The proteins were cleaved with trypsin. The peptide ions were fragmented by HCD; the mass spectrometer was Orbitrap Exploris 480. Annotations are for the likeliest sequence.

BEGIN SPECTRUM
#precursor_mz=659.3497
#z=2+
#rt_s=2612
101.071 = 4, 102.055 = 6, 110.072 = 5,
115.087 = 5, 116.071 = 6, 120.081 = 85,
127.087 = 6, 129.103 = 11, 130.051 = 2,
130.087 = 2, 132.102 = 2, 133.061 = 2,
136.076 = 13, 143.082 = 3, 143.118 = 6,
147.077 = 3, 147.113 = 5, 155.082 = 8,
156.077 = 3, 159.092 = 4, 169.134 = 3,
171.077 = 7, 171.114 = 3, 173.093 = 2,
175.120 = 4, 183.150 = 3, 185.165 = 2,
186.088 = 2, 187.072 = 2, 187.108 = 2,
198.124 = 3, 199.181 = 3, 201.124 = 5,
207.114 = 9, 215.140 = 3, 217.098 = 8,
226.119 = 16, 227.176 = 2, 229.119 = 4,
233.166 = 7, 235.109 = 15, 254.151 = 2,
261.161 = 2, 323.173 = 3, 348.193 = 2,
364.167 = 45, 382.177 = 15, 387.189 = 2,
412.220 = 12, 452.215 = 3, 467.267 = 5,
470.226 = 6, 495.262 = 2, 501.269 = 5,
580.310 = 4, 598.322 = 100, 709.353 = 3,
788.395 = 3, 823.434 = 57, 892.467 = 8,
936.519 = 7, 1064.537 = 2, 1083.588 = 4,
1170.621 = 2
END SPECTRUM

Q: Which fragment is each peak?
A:
ion	m/z
imm Q	101.071
imm E	102.055
imm F	120.081
y1-H2O	129.103
y1-NH3	130.087
y1	147.113
int PQ-CO	198.124
a2	207.114
b2-H2O	217.098
int PQ	226.119
int FL-CO	233.166
b2	235.109
int FL	261.161
int PQP	323.173
int SFL	348.193
b3-H2O	364.167
b3	382.177
y3-NH3	387.189
y7++	412.220
int PPQE	452.215
a4	467.267
b4	495.262
y4	501.269
y5-H2O	580.310
y5	598.322
y6-NH3	709.353
y7	823.434
y8	936.519
y9	1083.588
y10	1170.621

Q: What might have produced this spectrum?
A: FSFLPQPPQEK
Probability correct: 99%